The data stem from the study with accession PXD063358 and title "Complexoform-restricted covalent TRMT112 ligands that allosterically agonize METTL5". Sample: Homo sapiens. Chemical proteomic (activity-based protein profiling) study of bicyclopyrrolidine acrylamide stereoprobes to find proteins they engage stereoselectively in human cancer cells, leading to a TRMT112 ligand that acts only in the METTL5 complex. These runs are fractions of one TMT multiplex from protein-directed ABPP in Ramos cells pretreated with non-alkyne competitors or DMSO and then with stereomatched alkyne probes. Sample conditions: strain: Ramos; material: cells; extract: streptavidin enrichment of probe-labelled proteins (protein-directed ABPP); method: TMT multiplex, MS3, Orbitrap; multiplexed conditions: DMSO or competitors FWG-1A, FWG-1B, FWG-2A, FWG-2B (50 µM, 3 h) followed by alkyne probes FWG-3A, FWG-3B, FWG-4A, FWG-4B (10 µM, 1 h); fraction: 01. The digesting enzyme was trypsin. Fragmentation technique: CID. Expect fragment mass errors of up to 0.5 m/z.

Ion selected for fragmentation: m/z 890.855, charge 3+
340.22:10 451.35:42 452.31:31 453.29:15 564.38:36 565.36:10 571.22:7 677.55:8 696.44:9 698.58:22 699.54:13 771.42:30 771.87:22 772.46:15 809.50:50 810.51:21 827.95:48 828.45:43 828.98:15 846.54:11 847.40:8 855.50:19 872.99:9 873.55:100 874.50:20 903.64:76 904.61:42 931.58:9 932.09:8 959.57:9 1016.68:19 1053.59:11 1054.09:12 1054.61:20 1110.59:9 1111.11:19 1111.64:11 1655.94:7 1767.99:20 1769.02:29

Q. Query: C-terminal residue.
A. Lysine (K)

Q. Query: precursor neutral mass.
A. 2669.543 Da = 3 × (m/z − 1.00728).

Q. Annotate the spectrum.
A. 451.35 (y1 +K[TMTpro]) | 564.38 (y2 +L) | 677.55 (y3 +L) | 903.64 (y5 +PE) | 1016.68 (y6 +L) | 931.58 (y13++) | 696.44 (b3 +[TMTpro]-FPF) | 1053.59 (b6 +IPM[Oxidation]) | 771.42 (b10++) | 827.95 (b11++ +I) | 1767.99 (b12 +L) | 1054.09 (b15++ +PEL) | 1111.11 (b16++ +L) | 809.50 (b4 or y11++) | 565.36 (y2 13C) | 904.61 (y5 13C)

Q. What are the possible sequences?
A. [TMTpro]-FPFIPM[Oxidation]PLDYILPELLK[TMTpro]
ID confidence: firm

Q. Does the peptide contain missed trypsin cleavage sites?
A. The peptide contains none.

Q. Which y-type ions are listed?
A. y1, y2, y3, y5, y6 and y13.